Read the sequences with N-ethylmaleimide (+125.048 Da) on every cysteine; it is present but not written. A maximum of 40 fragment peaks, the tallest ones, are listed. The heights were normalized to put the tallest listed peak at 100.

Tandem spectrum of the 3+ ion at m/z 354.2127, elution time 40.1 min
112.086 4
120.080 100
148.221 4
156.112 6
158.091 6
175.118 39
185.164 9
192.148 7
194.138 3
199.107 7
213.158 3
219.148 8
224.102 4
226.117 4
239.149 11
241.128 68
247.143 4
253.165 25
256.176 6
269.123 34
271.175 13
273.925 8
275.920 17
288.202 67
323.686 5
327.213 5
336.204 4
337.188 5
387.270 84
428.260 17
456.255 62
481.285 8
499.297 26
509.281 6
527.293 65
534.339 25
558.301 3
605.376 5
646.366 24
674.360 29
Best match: VRAEAFVIR
How sure: 0.99
PTMs: none | Molecular formula: C48H81N15O12 | Calculated monoisotopic mass: 1059.6189 Da | Error: -2.5 ppm | Intensity explained: 76% | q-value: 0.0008 | Observed mass: 1059.616 Da | Order taken from the database: none
Matched peaks:
| m/z | ion |
|---|---|
| 175.118 | y1 |
| 288.202 | y2 |
| 387.270 | y3 |
| 194.138 | y3^2 |
| 534.339 | y4 |
| 605.376 | y5 |
| 481.285 | y8^2 |
| 256.176 | b2 |
| 327.213 | b3 |
| 456.255 | b4 |
| 527.293 | b5 |
| 674.360 | b6 |
| 158.091 | y1-NH3 |
| 271.175 | y2-NH3 |
| 239.149 | b2-NH3 |
| 120.080 | b2-NH3^2 |
| 509.281 | b5-H2O |
| 428.260 | a4 |
| 499.297 | a5 |
| 646.366 | a6 |
| 185.164 | internal-VI-CO |
| 213.158 | internal-VI |
| 219.148 | internal-FV-CO |
| 247.143 | internal-FV |
| 112.086 | imm. R-NH3 |

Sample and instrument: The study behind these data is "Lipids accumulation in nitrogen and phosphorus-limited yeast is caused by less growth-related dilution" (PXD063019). Species in the dataset: Yarrowia lipolytica and Rhodotorula toruloides. Sample details: strain: IFO0880; material: cells; method: label-free data-dependent acquisition, Orbitrap Fusion Lumos. For digestion, trypsin was used. Fragmentation was carried out by HCD.